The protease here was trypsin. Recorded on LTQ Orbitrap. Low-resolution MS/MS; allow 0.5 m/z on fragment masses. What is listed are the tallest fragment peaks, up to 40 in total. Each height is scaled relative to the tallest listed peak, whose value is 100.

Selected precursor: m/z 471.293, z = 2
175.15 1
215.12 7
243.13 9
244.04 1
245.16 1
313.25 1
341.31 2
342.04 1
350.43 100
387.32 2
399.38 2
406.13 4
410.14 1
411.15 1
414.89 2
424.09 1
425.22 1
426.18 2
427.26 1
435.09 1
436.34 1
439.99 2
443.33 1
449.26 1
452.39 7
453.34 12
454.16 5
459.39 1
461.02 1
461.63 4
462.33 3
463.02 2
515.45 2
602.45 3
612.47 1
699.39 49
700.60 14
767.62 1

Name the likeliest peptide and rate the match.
{"LEPSKLVR": 0.99}

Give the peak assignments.
| m/z | ion |
|---|---|
| 350.43 | y6^2 |
| 699.39 | y6 |
| 243.13 | b2 |
| 215.12 | a2 |
| 462.33 | p-H2O^2 |
| 602.45 | y5 |
| 414.89 | y7^2 |
| 341.31 | y6-H2O^2 |
| 515.45 | y4 |
| 387.32 | y3 |

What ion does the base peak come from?
The ion at m/z 350.43 is y6^2, corresponding to the last 6 residues (PSKLVR), charge 2+.

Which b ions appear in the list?
b2.